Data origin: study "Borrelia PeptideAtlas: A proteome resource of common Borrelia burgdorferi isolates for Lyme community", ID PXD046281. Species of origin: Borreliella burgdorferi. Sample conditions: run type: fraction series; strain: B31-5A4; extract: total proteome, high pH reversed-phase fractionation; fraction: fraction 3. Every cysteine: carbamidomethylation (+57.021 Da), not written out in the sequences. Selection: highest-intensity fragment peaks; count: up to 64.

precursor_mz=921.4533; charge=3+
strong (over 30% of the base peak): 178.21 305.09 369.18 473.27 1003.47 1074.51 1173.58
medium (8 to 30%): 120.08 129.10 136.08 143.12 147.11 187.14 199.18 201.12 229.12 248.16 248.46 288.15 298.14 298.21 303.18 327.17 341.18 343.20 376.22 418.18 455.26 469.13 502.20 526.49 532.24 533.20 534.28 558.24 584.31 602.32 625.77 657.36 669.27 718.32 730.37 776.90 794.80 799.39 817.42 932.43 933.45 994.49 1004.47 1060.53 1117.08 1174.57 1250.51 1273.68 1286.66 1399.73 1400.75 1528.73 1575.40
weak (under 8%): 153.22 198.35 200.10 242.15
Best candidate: [+42.0106]-N[+0.9840]M[+15.9949]ITGAAQM[+15.9949]DAAILLVAADSGAEPQTK, probability 90%
Mods: acetylation on the N-terminus, deamidation on N1, oxidation on M2 and oxidation on M9
Calculated mass: 2761.3150 Da
Explained intensity: 48%
Cleavages seen: 15 of 26
Measured neutral mass: 2761.338 Da
Peak identities: [(129.10, "y1-H2O"), (147.11, "y1"), (200.10, "int AQ"), (242.15, "int VAA"), (248.16, "y2"), (298.14, "int AEP"), (298.21, "int AIL"), (327.17, "int PQT"), (343.20, "int ITGA"), (376.22, "y3"), (418.18, "int AAQM[+15.9949]"), (455.26, "y4-H2O"), (473.27, "y4"), (584.31, "y5-H2O"), (602.32, "y5"), (718.32, "b7"), (730.37, "y7"), (799.39, "y8-H2O"), (817.42, "y8"), (932.43, "y9"), (933.45, "y9 isotope"), (1003.47, "y10"), (1004.47, "y10 isotope"), (1074.51, "y11"), (1173.58, "y12"), (1174.57, "y12 isotope"), (1250.51, "b12"), (1286.66, "y13"), (1399.73, "y14")]